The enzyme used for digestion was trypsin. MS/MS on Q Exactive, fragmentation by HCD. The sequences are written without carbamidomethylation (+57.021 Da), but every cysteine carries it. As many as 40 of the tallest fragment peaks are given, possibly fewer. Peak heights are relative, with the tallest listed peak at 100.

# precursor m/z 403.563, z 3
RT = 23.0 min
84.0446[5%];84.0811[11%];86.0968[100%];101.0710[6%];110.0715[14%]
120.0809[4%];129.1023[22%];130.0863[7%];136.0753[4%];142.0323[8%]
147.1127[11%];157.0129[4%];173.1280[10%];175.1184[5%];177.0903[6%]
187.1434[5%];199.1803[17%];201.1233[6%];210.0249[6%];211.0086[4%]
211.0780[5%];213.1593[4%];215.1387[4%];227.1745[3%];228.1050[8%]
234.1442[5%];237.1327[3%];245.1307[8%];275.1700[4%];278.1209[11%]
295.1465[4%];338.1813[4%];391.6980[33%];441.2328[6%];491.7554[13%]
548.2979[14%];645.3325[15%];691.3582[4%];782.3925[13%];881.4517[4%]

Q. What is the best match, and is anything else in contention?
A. ILTVHNQQQK
Confidence: secure
Runners-up: n/a

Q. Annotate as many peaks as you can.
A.
84.0446,imm. Q-NH3
84.0811,imm. K-NH3
86.0968,imm. L/I
101.0710,imm. Q
110.0715,imm. H
129.1023,y1-H2O
130.0863,y1-NH3
147.1127,y1
173.1280,int TV-CO
187.1434,int LT-CO
199.1803,a2
201.1233,int TV
215.1387,int LT
227.1745,b2
237.1327,int VH
275.1700,y2
338.1813,int TVH
391.6980,y6^2
441.2328,y7^2
491.7554,y8^2
548.2979,y9^2
645.3325,y5
782.3925,y6
881.4517,y7

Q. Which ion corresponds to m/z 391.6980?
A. m/z 391.6980 = y6^2; the last 6 residues (HNQQQK), charge 2+.

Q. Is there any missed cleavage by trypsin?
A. None.